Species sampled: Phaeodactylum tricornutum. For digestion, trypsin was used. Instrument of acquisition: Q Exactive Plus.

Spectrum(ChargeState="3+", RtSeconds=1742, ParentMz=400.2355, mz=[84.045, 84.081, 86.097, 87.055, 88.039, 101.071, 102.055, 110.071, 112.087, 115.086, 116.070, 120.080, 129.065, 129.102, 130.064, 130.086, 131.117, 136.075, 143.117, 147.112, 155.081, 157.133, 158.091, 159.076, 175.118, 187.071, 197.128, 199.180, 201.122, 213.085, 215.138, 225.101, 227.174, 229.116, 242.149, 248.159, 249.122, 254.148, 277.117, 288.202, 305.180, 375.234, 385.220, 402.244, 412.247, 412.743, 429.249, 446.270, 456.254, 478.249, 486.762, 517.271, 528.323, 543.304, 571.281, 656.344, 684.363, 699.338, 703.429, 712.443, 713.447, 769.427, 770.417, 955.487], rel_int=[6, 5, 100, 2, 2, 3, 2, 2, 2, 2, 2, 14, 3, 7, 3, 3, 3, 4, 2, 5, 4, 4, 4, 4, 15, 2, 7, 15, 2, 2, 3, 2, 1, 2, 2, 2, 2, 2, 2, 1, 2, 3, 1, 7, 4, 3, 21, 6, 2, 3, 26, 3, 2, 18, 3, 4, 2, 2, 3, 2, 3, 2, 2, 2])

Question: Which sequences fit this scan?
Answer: IIDALRDQVR (99%)

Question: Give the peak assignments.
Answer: 175.118 y1+ | 402.244 y3+ | 517.271 y4+ | 429.249 y7++ | 486.762 y8++ | 543.304 y9++ | 227.174 b2+ | 158.091 y1-NH3+ | 385.220 y3-NH3+ | 656.344 y5-NH3+ | 769.427 y6-NH3+ | 955.487 y8-NH3+ | 478.249 y8-NH3++ | 199.180 a2+ | 159.076 int. DA-CO | 187.071 int. DA | 201.122 int. ID-CO | 229.116 int. ID | 456.254 int. DALR | 84.045 imm(Q-NH3) | 86.097 imm(L/I) | 88.039 imm(D) | 101.071 imm(Q) | 112.087 imm(R-NH3)